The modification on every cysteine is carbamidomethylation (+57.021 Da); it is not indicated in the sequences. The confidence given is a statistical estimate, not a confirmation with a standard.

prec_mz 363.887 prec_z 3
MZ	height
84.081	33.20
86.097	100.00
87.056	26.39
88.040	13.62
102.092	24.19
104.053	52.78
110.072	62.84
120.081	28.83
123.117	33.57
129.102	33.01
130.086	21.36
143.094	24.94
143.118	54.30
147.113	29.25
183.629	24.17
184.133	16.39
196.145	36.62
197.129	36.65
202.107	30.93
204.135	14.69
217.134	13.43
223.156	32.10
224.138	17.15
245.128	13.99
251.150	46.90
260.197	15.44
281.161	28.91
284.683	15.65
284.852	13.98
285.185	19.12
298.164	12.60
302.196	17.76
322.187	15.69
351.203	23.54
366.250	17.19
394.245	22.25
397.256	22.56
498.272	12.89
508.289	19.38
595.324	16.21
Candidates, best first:
1) [Gln->pyro-Glu]-QLGINALHIK - 90%
Bond coverage: 3 of 9 | Measured neutral mass: 1088.639 Da | Residues the ladder does not order: Q1-L7
Assignments: imm(L/I) (86.10); imm(H) (110.07); a2 (197.13); imm(K-NH3) (84.08); y1-H2O (129.10); y1 (147.11); imm(N) (87.06); y3 (397.26); y1-NH3 (130.09); int. ALH (322.19); y2 (260.20)

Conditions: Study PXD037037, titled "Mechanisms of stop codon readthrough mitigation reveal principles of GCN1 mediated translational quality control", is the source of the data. Species in the dataset: Caenorhabditis elegans and Homo sapiens. Peptides were produced with trypsin as the protease. The mass spectrometer used was Q Exactive HF, with HCD as the fragmentation method.